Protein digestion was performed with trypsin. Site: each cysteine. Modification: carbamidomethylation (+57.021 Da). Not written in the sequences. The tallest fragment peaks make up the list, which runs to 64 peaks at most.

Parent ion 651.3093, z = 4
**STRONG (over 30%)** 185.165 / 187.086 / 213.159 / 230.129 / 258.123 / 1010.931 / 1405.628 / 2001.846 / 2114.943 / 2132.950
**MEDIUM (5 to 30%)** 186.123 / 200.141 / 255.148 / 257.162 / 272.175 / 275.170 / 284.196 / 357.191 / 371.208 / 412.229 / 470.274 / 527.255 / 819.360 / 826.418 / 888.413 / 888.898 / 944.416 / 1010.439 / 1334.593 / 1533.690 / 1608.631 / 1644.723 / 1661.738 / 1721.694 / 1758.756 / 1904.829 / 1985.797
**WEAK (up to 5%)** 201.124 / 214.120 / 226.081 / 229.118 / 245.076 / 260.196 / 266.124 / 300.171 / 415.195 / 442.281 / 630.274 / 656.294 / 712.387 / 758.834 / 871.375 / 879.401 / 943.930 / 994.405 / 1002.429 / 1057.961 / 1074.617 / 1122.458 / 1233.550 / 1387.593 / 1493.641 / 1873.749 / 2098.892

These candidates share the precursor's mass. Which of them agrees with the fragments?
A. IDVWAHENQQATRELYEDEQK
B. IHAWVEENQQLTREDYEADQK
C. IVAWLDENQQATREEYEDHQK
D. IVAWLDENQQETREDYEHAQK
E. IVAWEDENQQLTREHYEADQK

C (IVAWLDENQQATREEYEDHQK). Matches among the b and y ions: 3 for A, 2 for B, 16 for C, 12 for D and 6 for E.

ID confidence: confident
Annotation: 185.165 (a2), 201.124 (internal LD-28), 213.159 (b2), 229.118 (internal LD), 230.129 (internal AW-28), 245.076 (internal DE), 257.162 (y2-18), 258.123 (internal AW), 266.124 (internal HQ), 272.175 (internal WL-28), 275.170 (y2), 284.196 (b3), 300.171 (internal WL), 357.191 (internal VAW), 371.208 (internal AWL), 412.229 (y3), 415.195 (internal WLD), 442.281 (a4), 470.274 (b4), 527.255 (y4), 656.294 (y5), 758.834 (y12-17(2+)), 819.360 (y6), 879.401 (y14-18(2+)), 944.416 (y15-17(2+)), 1010.439 (y16(2+)), 1057.961 (y17-18(2+)), 1233.550 (y9), 1334.593 (y10), 1405.628 (y11), 1533.690 (y12), 1644.723 (y13-17), 1661.738 (y13), 1758.756 (y14-17), 1904.829 (y15), 2001.846 (y16-18), 2114.943 (y17-18), 2132.950 (y17)